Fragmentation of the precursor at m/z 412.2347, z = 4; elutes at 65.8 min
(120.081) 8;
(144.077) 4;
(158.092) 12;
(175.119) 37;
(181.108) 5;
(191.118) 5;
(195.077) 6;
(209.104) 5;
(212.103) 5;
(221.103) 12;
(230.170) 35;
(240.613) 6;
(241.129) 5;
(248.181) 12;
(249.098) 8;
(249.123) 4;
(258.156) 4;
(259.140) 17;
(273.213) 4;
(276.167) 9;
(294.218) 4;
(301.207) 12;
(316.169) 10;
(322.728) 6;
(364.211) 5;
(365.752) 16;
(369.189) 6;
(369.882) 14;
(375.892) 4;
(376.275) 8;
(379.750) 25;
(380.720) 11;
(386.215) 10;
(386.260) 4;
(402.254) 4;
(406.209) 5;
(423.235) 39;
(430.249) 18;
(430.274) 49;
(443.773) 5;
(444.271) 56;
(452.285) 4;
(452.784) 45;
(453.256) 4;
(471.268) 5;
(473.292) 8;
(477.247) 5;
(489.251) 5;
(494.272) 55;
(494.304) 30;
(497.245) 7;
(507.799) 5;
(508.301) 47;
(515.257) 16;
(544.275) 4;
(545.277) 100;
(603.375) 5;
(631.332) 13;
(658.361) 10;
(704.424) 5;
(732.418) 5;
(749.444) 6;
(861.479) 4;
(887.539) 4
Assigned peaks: 175.12 -> y1; 276.17 -> y2; 423.24 -> y3; 494.27 -> y4; 631.33 -> y5; 316.17 -> y5++; 294.22 -> b1++; 322.73 -> b2++; 379.75 -> b3++; 887.54 -> b4; 444.27 -> b4++; 508.30 -> b5++; 158.09 -> y1-NH3; 258.16 -> y2-H2O; 259.14 -> y2-NH3; 406.21 -> y3-NH3; 477.25 -> y4-NH3; 120.08 -> immonium F; 230.17 -> intact tag
Candidate: [TMT6plex]-K[TMT6plex]GNEQHAFTR (confident, 99%)
Mods: a TMT 6/10/11-plex tag on the N-terminus and a TMT 6/10/11-plex tag on K1 | Molecular formula: C66[13C]8H118N20[15N]2O20 | Monoisotopic mass: 1644.9102 Da | Intensity explained: 43% | Source protein: Protein flightless-1 homolog (FLII, Q13045) | Location: 1247-1256

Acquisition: Organism(s): Homo sapiens. Recorded for this sample: material: lung tissue; clinical group: never-smoker lung adenocarcinoma without EGFR or ALK alteration; extract: tryptic peptides, high-pH reversed-phase fraction, global proteome; fraction: 3. The digest was prepared with trypsin. Spectra were recorded on Q Exactive using HCD fragmentation.